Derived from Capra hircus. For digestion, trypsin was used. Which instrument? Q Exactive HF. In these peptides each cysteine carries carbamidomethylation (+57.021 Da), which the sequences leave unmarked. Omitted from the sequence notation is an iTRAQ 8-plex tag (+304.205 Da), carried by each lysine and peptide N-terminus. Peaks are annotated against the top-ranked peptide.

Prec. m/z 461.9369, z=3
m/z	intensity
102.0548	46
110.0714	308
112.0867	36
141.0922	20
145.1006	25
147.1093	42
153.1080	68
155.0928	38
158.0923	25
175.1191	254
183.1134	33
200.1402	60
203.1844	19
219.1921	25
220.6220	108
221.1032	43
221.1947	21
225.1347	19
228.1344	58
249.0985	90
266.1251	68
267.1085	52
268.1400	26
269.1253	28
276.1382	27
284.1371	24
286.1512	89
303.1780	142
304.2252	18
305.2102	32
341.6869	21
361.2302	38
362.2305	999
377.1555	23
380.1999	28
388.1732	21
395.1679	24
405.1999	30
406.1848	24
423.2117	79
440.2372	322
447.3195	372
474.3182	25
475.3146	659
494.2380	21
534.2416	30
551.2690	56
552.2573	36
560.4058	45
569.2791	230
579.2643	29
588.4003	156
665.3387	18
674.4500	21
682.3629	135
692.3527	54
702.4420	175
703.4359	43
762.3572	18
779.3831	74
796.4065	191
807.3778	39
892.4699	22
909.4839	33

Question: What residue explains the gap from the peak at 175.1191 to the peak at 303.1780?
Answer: The gap is 128.0589, which matches glutamine (Q), residue mass 128.0586.

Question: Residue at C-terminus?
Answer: Arginine, R.

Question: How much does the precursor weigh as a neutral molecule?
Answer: The value is 1382.789 Da, the product of (m/z − 1.00728) and 3.

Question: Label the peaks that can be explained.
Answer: y1 +R at 175.1191; y2 +Q at 303.1780; y3 +H at 440.2372; y3(2+) at 220.6220; y4 +E at 569.2791; y5 +L at 682.3629; y5(2+) at 341.6869; y6 +N at 796.4065; y7 +L at 909.4839; b1 +G at 362.2305; b2 +L at 475.3146; b3 +L at 588.4003; b4 +N at 702.4420; y1-NH3 at 158.0923; y2-NH3 at 286.1512; y3-NH3 at 423.2117; y4-H2O at 551.2690; y4-NH3 at 552.2573; y4-H2O(2+) at 276.1382; y5-NH3 at 665.3387; y6-NH3 at 779.3831; y7-NH3 at 892.4699; a2 at 447.3195; a3 at 560.4058; a4 at 674.4500; int(LN-CO) at 200.1402; int(LN) at 228.1344; int(EH-H2O) at 249.0985; int(HQ) at 266.1251; int(EH) at 267.1085; int(EHQ-H2O) at 377.1555; int(EHQ) at 395.1679; int(NLEH) at 494.2380; immonium E at 102.0548; immonium H at 110.0714; immonium R-NH3 at 112.0867; cleaved tag at 305.2102

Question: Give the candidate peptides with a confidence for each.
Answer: GLLNLEHQR, 0.99

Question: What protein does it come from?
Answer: Neutral alpha-glucosidase AB (GANAB, A0A452FP43), residues 174 to 182 (other genes whose proteins hold it: 2).